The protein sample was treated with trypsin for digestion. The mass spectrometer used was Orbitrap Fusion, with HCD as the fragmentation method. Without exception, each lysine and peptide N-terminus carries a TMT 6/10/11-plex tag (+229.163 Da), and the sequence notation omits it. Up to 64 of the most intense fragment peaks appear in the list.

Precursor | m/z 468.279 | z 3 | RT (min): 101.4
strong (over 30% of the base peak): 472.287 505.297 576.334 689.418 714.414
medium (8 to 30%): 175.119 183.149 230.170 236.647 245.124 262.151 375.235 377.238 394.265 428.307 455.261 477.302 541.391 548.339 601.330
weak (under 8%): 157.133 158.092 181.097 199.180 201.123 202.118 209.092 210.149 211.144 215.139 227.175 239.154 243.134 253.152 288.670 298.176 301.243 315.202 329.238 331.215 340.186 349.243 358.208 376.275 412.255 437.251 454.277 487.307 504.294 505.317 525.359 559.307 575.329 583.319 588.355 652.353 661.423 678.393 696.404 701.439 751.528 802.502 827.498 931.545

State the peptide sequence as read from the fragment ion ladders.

The precursor sits at m/z 468.279 with charge 3+, so the neutral mass is 1401.815 Da.

y series, C-terminal residue first, counted from water plus a proton (19.018):
y1 175.119: +156.101 = R
y2 262.151: +87.032 = S
y3 375.235: +113.084 = L/I
y4 472.287: +97.052 = P
y5 601.330: +129.043 = E
y6 714.414: +113.084 = L/I
y7 827.498: +113.084 = L/I
Final y -> MH+: 575.32 = an unresolved gap

b ladder as read from the N-terminus, with a proton (1.007) as the base:
b1 377.238: +376.231 = F with the terminal +229.16
b2 505.297: +128.059 = Q
b3 576.334: +71.037 = A
b4 689.418: +113.084 = L/I
b5 802.502: +113.084 = L/I
b6 931.545: +129.043 = E

With a calculated mass of 1401.818 Da, FQAILEPLSR is the matched peptide. The ladders do not distinguish L from I.

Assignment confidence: secure
Annotated peaks: 576.33 b3; 472.29 y4; 505.30 b2; 689.42 b4; 714.41 y6; 548.34 a3; 377.24 b1; 601.33 y5; 175.12 y1; 455.26 y4-NH3; 183.15 PL-CO internal; 375.24 y3; 230.17 intact tag; 262.15 y2; 236.65 y4++; 477.30 a2; 245.12 y2-NH3; 661.42 a4; 583.32 y5-H2O; 211.14 PL internal; 802.50 b5; 215.14 LE-CO internal; 243.13 LE internal; 454.28 y4-H2O; 349.24 a1; 158.09 y1-NH3; 298.18 PLS internal; 358.21 y3-NH3; 696.40 y6-H2O; 827.50 y7; 559.31 b3-NH3; 227.18 IL internal; 199.18 IL-CO internal; 201.12 LS internal; 931.55 b6; 340.19 LEP internal